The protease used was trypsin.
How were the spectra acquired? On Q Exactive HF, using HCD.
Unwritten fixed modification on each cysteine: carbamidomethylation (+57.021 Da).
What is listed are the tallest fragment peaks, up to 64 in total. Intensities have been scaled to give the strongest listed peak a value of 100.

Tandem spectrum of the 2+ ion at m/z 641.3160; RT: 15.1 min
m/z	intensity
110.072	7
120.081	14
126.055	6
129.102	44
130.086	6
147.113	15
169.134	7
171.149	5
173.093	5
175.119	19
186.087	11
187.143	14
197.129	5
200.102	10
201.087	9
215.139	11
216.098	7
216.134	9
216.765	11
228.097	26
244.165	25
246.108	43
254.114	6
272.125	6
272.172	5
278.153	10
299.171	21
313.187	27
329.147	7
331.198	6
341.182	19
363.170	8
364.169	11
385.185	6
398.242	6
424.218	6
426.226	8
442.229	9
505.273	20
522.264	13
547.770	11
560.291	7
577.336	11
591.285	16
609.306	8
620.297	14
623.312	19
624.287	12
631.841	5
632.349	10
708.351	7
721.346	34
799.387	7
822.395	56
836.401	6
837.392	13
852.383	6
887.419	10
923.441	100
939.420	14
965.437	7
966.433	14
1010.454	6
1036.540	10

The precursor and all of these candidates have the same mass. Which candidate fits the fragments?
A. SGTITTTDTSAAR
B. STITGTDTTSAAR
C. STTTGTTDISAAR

Best fit: A
Count of matched b and y ions: 8 for A, 5 for B and 2 for C.

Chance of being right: 0.99
Assignments: {"175.119": "y1", "505.273": "y5", "620.297": "y6", "721.346": "y7", "822.395": "y8", "923.441": "y9", "246.108": "b3", "965.437": "b10", "560.291": "y11-H2O++", "228.097": "b3-H2O", "341.182": "b4-H2O", "442.229": "b5-H2O", "187.143": "internal TI-CO", "197.129": "internal TI-H2O", "215.139": "internal TI"}